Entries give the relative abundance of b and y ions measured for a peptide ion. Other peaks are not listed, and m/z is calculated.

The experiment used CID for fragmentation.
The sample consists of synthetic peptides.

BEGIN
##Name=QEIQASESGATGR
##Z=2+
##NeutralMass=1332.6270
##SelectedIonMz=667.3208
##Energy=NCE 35
#Ion m/z	Rel. Int.	Annotation
232.140	126	y2
258.108	186	b2
333.188	265	y3
371.193	313	b3
404.225	128	y4
461.247	446	y5
482.228	517	y10++
499.251	98	b4
538.770	235	y11++
548.279	695	y6
570.288	125	b5
603.291	17	y12++
657.320	299	b6
677.321	377	y7
764.353	1000	y8
786.363	95	b7
835.390	929	y9
873.395	77	b8
930.416	18	b9
963.449	540	y10
1001.453	51	b10
1076.533	279	y11
1102.501	51	b11
1159.523	30	b12
1205.576	8	y12
END

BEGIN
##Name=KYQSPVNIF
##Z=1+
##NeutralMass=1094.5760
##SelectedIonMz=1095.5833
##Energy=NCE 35
#Ion m/z	Rel. Int.	Annotation
393.213	6	y3
420.224	21	b3
492.282	13	y4
507.256	111	b4
589.334	168	y5
604.309	39	b5
676.366	119	y6
703.377	152	b6
804.425	34	y7
817.420	148	b7
930.504	1000	b8
967.488	56	y8
END

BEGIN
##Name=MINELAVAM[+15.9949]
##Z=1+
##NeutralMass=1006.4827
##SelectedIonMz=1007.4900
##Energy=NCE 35
#Ion m/z	Rel. Int.	Annotation
336.159	5	y3
359.175	12	b3
407.196	47	y4
488.217	43	b4
520.280	32	y5
601.301	74	b5
649.323	18	y6
672.339	380	b6
763.365	58	y7
771.407	1000	b7
842.444	799	b8
876.450	59	y8
END

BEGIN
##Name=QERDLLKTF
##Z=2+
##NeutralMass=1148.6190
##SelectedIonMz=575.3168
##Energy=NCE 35
#Ion m/z	Rel. Int.	Annotation
166.086	49	y1
258.108	23	b2
265.122	26	b4++
267.134	203	y2
311.202	14	y5++
321.664	1000	b5++
378.206	78	b6++
395.229	25	y3
414.210	32	b3
446.766	32	y7++
492.777	301	b8++
508.313	36	y4
511.287	52	y8++
529.237	61	b4
621.397	13	y5
642.321	127	b5
736.424	10	y6
755.405	55	b6
883.500	66	b7
892.525	7	y7
984.547	46	b8
1021.568	9	y8
END

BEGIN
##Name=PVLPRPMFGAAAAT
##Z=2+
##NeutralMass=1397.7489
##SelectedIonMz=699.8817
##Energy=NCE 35
#Ion m/z	Rel. Int.	Annotation
197.128	3	b2
262.140	3	y3
310.213	48	b3
333.177	6	y4
396.233	2	b7++
404.214	2	y5
407.265	2	b4
461.235	5	y6
469.768	5	b8++
498.278	8	b9++
533.797	39	b10++
545.279	13	y11++
563.366	33	b5
569.315	292	b11++
601.821	51	y12++
604.834	801	b12++
608.304	18	y7
640.353	1000	b13++
651.355	12	y13++
660.419	11	b6
739.344	1	y8
791.460	25	b7
836.397	15	y9
938.528	36	b8
992.498	2	y10
995.549	14	b9
1066.587	37	b10
1089.551	133	y11
1137.624	46	b11
1202.635	30	y12
1208.661	40	b12
1279.698	3	b13
1301.703	1	y13
END

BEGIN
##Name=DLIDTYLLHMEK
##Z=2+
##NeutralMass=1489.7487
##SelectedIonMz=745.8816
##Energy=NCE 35
#Ion m/z	Rel. Int.	Annotation
229.118	105	b2
276.155	56	y2
342.202	111	b3
407.196	246	y3
457.229	121	b4
467.247	12	y7++
517.771	143	y8++
544.255	688	y4
558.277	112	b5
575.284	308	y9++
608.308	40	b10++
631.826	596	y10++
657.339	491	y5
672.829	19	b11++
688.368	315	y11++
721.340	157	b6
770.423	514	y6
834.424	257	b7
933.486	459	y7
947.508	161	b8
1034.534	545	y8
1084.567	313	b9
1149.561	1000	y9
1215.608	120	b10
1262.645	237	y10
1344.650	182	b11
END

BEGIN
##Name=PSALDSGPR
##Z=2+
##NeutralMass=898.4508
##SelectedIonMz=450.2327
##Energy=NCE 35
#Ion m/z	Rel. Int.	Annotation
175.119	14	y1
185.092	231	b2
208.616	1	y4++
256.129	214	b3
266.130	1	y5++
272.172	39	y2
322.672	2	y6++
329.193	125	y3
358.190	7	y7++
369.213	196	b4
401.706	6	y8++
416.225	1000	y4
484.240	633	b5
531.252	571	y5
571.272	20	b6
628.294	8	b7
644.336	434	y6
715.373	905	y7
725.346	6	b8
802.405	589	y8
END

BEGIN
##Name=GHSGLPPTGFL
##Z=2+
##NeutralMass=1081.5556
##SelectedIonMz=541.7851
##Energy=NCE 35
#Ion m/z	Rel. Int.	Annotation
195.088	6	b2
275.143	1	b6++
279.170	39	y2
282.120	6	b3
336.192	27	y3
339.141	8	b4
374.193	3	b8++
402.704	22	b9++
437.239	11	y4
452.225	737	b5
476.238	1000	b10++
513.274	26	y10++
534.292	32	y5
549.278	14	b6
631.345	839	y6
646.331	22	b7
744.429	3	y7
747.378	86	b8
801.451	6	y8
804.400	91	b9
888.483	8	y9
951.468	62	b10
1025.542	1	y10
END

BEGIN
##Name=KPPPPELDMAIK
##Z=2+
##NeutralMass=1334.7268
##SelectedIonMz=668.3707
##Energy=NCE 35
#Ion m/z	Rel. Int.	Annotation
226.155	25	b2
260.197	7	y2
323.208	2	b3
331.234	4	y3
410.218	7	y7++
420.261	6	b4
458.744	8	y8++
462.274	61	y4
503.257	6	b9++
507.270	80	y9++
517.313	5	b5
555.797	228	y10++
577.301	9	y5
595.318	38	b11++
604.323	1000	y11++
646.356	54	b6
690.385	6	y6
759.440	6	b7
819.428	8	y7
874.467	49	b8
916.481	39	y8
1005.507	5	b9
1013.534	83	y9
1076.544	22	b10
1110.586	183	y10
1189.629	59	b11
1207.639	64	y11
END

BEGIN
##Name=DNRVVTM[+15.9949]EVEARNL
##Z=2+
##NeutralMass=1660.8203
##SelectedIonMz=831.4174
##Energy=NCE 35
#Ion m/z	Rel. Int.	Annotation
246.145	1	y2
386.178	11	b3
402.246	5	y3
473.283	148	y4
485.247	11	b4
489.240	3	y8++
530.758	2	b9++
584.315	17	b5
589.298	5	y10++
595.280	3	b10++
602.326	20	y5
685.363	48	b6
701.394	78	y6
708.849	46	b12++
765.870	101	b13++
773.904	1000	y13++
832.398	1	b7
961.441	23	b8
977.472	5	y8
1060.509	15	b9
1078.520	15	y9
1177.588	7	y10
1189.552	80	b10
1260.589	7	b11
1276.657	13	y11
1416.690	1	b12
1530.733	1	b13
END

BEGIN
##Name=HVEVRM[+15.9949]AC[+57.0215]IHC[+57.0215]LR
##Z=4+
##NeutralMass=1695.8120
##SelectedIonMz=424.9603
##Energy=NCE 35
#Ion m/z	Rel. Int.	Annotation
175.119	63	y1
233.126	10	b4++
233.464	10	y5+++
237.135	97	b2
280.478	10	b7+++
286.807	5	y6+++
288.203	112	y2
293.150	132	y4++
310.486	21	y7+++
311.177	31	b5++
349.692	81	y5++
359.498	38	y8+++
366.177	237	b3
384.695	63	b6++
411.532	89	y9+++
417.202	148	b10+++
420.213	73	b7++
429.707	13	y6++
444.555	1000	y10+++
448.234	411	y3
465.226	47	y7++
465.246	47	b4
470.546	99	b11+++
487.569	296	y11+++
500.229	270	b8++
508.241	39	b12+++
520.592	390	y12+++
538.744	67	y8++
556.771	114	b9++
585.293	176	y4
621.347	10	b5
625.300	29	b10++
666.328	18	y10++
698.377	13	y5
705.315	2	b11++
768.382	10	b6
780.384	9	y12++
839.419	1	b7
858.407	2	y6
929.444	1	y7
999.450	3	b8
1112.534	1	b9
END

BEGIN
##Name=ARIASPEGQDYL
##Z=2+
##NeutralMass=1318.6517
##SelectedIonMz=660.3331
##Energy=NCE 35
#Ion m/z	Rel. Int.	Annotation
228.146	24	b2
295.165	75	y2
341.230	26	b3
363.201	1	b7++
391.711	2	b8++
410.192	29	y3
412.267	233	b4
455.741	16	b9++
499.299	403	b5
513.254	106	b10++
538.251	45	y4
594.786	1000	b11++
595.272	1000	y5
596.352	29	b6
724.315	7	y6
725.394	127	b7
782.416	28	b8
821.368	306	y7
908.400	181	y8
910.474	167	b9
979.437	17	y9
1025.501	168	b10
1092.521	31	y10
1188.564	18	b11
END